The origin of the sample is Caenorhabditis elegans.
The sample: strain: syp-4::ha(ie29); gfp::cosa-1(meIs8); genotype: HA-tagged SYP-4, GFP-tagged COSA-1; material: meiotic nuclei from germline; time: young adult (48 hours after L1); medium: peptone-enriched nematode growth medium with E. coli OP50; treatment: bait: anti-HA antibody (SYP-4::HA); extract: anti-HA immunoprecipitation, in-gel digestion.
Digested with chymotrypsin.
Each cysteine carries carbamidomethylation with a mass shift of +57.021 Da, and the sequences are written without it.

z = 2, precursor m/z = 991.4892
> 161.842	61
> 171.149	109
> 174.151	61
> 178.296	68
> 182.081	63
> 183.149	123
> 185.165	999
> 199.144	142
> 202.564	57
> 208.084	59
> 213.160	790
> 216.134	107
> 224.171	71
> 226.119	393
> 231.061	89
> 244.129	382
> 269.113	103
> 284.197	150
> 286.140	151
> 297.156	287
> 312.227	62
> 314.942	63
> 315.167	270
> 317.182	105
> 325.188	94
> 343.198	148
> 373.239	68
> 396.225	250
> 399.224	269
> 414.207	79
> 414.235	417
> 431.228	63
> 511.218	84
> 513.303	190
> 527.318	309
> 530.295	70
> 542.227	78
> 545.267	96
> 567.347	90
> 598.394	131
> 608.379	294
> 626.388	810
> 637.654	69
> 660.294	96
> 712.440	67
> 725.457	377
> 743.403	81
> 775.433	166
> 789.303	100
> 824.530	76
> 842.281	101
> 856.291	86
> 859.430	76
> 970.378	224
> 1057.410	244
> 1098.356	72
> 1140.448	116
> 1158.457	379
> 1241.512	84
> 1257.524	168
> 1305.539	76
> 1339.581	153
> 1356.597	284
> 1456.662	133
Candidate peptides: {"LVADKVVVTSKNNDDDSY": "confident"}
Modified residues: none | Precursor mass error: -0.1 ppm | Protein's organism: Caenorhabditis elegans | Neutral mass: 1980.964 Da | Stretches of unproven order: L1-V2, N12-D16
Assignments:
185.165: a(2)
626.388: b(6)
213.160: b(2)
414.235: int(VADK)
244.129: int(DK)
1158.457: y(10)
725.457: b(7)
527.318: b(5)
608.379: b(6)-H2O
1356.597: y(12)
315.167: int(ADK)
399.224: b(4)
1057.410: y(9)
970.378: y(8)
1257.524: y(11)
286.140: int(VAD)
284.197: b(3)
343.198: int(DKV)
199.144: int(VV)
598.394: a(6)
1140.448: y(10)-H2O
171.149: int(VV-CO)
216.134: int(SK)
317.182: int(TSK)
269.113: y(2)
842.281: y(7)
231.061: int(DD)
824.530: b(8)
431.228: int(TSKN)
182.081: y(1)